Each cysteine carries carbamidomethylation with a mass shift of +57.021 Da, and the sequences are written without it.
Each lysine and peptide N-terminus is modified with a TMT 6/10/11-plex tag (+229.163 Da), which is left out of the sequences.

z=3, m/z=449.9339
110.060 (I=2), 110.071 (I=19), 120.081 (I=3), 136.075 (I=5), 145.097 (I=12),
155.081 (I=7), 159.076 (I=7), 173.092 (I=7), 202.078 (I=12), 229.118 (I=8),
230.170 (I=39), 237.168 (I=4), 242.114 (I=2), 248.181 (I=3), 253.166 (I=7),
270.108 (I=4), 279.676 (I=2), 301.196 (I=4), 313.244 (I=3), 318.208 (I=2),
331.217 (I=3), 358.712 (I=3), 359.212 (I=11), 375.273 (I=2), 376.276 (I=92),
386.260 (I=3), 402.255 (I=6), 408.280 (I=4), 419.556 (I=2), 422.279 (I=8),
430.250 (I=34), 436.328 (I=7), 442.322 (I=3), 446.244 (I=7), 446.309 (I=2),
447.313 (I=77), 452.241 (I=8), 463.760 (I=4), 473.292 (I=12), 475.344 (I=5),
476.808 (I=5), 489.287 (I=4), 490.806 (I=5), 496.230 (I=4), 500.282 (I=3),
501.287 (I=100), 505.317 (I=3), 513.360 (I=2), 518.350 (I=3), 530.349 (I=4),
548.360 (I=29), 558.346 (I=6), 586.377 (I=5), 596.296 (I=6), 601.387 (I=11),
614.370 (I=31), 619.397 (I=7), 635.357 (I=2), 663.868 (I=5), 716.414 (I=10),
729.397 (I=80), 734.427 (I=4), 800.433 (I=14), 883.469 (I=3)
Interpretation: EAALDATAK
Probability correct: 0.99
Could also be: none in contention
Mods: only the fixed ones
Intensity explained: 77%
Cleavages seen: 8 of 8
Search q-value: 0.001
Order not fixed by the main ion series: none
Fragment assignments: 145.097 int(AT-CO), 155.081 int(AT-H2O), 173.092 int(AT), 229.118 int(LD), 230.170 tag ion, 301.196 y4-H2O++, 331.217 a1, 358.712 y5-H2O++, 359.212 b1, 376.276 y1, 402.255 a2, 430.250 b2, 447.313 y2, 473.292 a3, 501.287 b3, 530.349 y3-H2O, 548.360 y3, 586.377 a4, 601.387 y4-H2O, 614.370 b4, 619.397 y4, 716.414 y5-H2O, 729.397 b5, 734.427 y5, 800.433 b6, 883.469 b7-H2O

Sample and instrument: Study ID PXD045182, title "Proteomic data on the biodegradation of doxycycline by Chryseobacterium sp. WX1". The material is from Chryseobacterium sp. P567. Sample conditions: strain: WX1; material: cells; time: 24 h; medium: doxycycline degradation medium. Digest: trypsin. How were the spectra acquired? On Orbitrap Exploris 480, using HCD.